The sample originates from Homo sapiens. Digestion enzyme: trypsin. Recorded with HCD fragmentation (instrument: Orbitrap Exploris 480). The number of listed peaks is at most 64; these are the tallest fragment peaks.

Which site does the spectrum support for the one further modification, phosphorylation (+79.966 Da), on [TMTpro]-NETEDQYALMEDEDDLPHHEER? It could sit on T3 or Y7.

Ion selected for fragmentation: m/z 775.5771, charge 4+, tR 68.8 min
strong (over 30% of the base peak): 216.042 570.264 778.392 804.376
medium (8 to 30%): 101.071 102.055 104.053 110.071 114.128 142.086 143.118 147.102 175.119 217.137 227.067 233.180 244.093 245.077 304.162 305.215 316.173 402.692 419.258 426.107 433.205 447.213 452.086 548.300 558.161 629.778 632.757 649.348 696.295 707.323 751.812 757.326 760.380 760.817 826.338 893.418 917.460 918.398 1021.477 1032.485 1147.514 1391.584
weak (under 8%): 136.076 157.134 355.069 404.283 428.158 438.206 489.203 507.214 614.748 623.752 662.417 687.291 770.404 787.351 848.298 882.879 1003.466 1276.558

The modification sits at Y7, so the peptide is [TMTpro]-NETEDQY[Phospho]ALMEDEDDLPHHEER. Fits Y7, not T3: b_3 at 649.348, b_4 at 778.392 and b_5 at 893.418.

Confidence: confident
Annotated peaks: {"imm. Q": 101.07, "imm. E": 102.06, "imm. M": 104.05, "imm. H": 110.07, "imm. Y": 136.08, "y_1": 175.12, "imm. Y(ph)": 216.04, "internal ED-H2O": 227.07, "internal DQ": 244.09, "internal ED": 245.08, "y_2": 304.16, "whole tag": 305.22, "y_6²⁺": 402.69, "b_1": 419.26, "internal Y[Phospho]AL": 428.16, "y_3": 433.21, "internal LMED": 489.20, "b_2": 548.30, "internal DQY[Phospho]A": 558.16, "y_4": 570.26, "y_10-H2O²⁺": 629.78, "b_3": 649.35, "y_11-H2O²⁺": 687.29, "y_11²⁺": 696.30, "y_5": 707.32, "y_12-H2O²⁺": 751.81, "b_4-H2O": 760.38, "y_12²⁺": 760.82, "b_4": 778.39, "y_6-NH3": 787.35, "y_6": 804.38, "y_13²⁺": 826.34, "y_14²⁺": 882.88, "b_5": 893.42, "y_7": 917.46, "y_15²⁺": 918.40, "b_6-H2O": 1003.47, "b_6": 1021.48, "y_8": 1032.49, "y_9": 1147.51, "y_10": 1276.56, "y_11": 1391.58}